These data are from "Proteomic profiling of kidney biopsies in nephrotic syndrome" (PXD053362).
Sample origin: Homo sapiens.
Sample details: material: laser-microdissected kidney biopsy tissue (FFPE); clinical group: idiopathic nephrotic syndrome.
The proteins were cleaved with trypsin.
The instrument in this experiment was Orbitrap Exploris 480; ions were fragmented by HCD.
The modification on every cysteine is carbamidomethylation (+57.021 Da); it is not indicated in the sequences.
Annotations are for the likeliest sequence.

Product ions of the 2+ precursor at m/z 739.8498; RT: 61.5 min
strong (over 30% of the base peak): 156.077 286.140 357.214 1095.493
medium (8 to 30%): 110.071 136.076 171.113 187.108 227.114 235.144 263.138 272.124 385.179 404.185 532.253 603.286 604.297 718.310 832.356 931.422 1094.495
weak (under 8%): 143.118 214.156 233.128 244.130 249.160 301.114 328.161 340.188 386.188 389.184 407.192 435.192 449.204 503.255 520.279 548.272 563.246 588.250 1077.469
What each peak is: 110.07 = imm(H), 136.08 = imm(Y), 143.12 = a2, 156.08 = y1, 171.11 = b2, 227.11 = y2, 235.14 = internal VY-CO, 263.14 = internal VY, 272.12 = internal GDV, 286.14 = b3, 301.11 = internal NDA, 328.16 = y3, 385.18 = y4, 520.28 = a5, 532.25 = y5, 548.27 = b5, 603.29 = y6, 718.31 = y7, 832.36 = y8, 931.42 = y9, 1077.47 = b10-NH3, 1094.50 = b10
Candidates:
#1 LGDVYVNDAFGTAH (prob. 99%)
Modified residues: none; Error: +0.9 ppm; Intensity explained: 70%; Bonds covered: 11 of 13; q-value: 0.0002; Precursor neutral mass: 1477.685 Da; Termini: one end was not made by the enzyme